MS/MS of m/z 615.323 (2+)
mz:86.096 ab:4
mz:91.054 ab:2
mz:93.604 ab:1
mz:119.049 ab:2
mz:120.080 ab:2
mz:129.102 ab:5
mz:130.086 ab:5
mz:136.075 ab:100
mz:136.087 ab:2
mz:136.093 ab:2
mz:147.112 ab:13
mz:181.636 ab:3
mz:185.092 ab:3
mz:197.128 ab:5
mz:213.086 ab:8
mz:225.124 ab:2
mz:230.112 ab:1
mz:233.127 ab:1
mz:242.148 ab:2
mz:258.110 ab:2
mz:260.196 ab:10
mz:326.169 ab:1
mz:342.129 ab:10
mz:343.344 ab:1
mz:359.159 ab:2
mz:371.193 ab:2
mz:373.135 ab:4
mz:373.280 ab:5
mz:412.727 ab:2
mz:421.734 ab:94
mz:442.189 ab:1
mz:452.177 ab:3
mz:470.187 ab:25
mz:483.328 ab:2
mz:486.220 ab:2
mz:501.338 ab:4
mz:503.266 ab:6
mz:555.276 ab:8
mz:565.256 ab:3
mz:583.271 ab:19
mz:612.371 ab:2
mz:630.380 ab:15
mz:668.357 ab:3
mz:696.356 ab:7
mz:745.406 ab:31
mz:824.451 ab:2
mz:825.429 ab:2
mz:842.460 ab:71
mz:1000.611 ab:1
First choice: (pyro)-QLYPDEQILK - firm, 99%
Theoretical neutral mass: 1228.6340 Da | Backbone bonds with an ion: 8 of 9 | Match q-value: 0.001 | Source protein: Eukaryotic translation initiation factor 3 subunit E (TIF3E1, Q9C5Z3) | Protein positions: 34-43 | Protein's organism: Arabidopsis thaliana | Measured neutral mass: 1228.631 Da
Peak annotations: 147.112 is y1 | 260.196 is y2 | 373.280 is y3 | 501.338 is y4 | 630.380 is y5 | 745.406 is y6 | 842.460 is y7 | 421.734 is y7 2+ | 503.266 is y8 2+ | 225.124 is b2 | 129.102 is y1-H2O | 130.086 is y1-NH3 | 483.328 is y4-H2O | 612.371 is y5-H2O | 824.451 is y7-H2O | 825.429 is y7-NH3 | 412.727 is y7-H2O 2+ | 197.128 is a2 | 185.092 is int PD-CO | 213.086 is int PD | 230.112 is int EQ-CO | 242.148 is int QI | 258.110 is int EQ | 342.129 is int PDE | 371.193 is int EQI | 373.135 is int DEQ | 470.187 is int PDEQ | 486.220 is int DEQI | 583.271 is int PDEQI | 696.356 is int PDEQIL | 86.096 is immonium L/I | 136.075 is immonium Y

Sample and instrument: Species of origin: Arabidopsis thaliana. Sample details: genotype: DCS1 overexpression (YFP tag); treatment: immunoprecipitation bait DCS1 (YFP tag). The protease used was trypsin. Acquisition: HCD on Orbitrap Fusion.